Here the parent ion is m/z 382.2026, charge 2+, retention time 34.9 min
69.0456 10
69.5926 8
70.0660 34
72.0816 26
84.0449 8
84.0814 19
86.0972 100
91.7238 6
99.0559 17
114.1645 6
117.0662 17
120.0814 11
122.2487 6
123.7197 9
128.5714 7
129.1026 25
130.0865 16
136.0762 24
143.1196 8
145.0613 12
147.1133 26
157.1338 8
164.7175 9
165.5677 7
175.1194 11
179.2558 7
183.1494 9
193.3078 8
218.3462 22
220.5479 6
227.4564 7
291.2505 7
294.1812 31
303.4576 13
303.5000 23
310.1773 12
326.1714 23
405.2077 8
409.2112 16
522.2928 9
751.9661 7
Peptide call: GSPIDFK (very strong)
Mods: none | Error: -0.7 ppm | Explained intensity: 55% | From protein: Teneurin-m (Ten-m, O61307) | Location: 165-171 | Species: Drosophila melanogaster | Precursor neutral mass: 762.391 Da | Residues the ladder does not order: G1-S2
Peak identities:
69.0456 10 none
69.5926 8 none
70.0660 34 imm. P
72.0816 26 none
84.0449 8 none
84.0814 19 imm. K-NH3
86.0972 100 imm. L/I
91.7238 6 none
99.0559 17 none
114.1645 6 none
117.0662 17 a2+
120.0814 11 imm. F
122.2487 6 none
123.7197 9 none
128.5714 7 none
129.1026 25 y1-H2O+
130.0865 16 y1-NH3+
136.0762 24 none
143.1196 8 none
145.0613 12 b2+
147.1133 26 y1+
157.1338 8 none
164.7175 9 none
165.5677 7 none
175.1194 11 none
179.2558 7 none
183.1494 9 none
193.3078 8 none
218.3462 22 none
220.5479 6 none
227.4564 7 none
291.2505 7 none
294.1812 31 y2+
303.4576 13 none
303.5000 23 none
310.1773 12 y5++
326.1714 23 int(PID)
405.2077 8 none
409.2112 16 y3+
522.2928 9 y4+
751.9661 7 none

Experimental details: Biological source: Drosophila melanogaster. Sample conditions: material: cultured cells; medium: Schneider's Drosophila medium; time: 48 h. The protein sample was treated with trypsin for digestion. Which instrument and fragmentation? Q Exactive HF and HCD.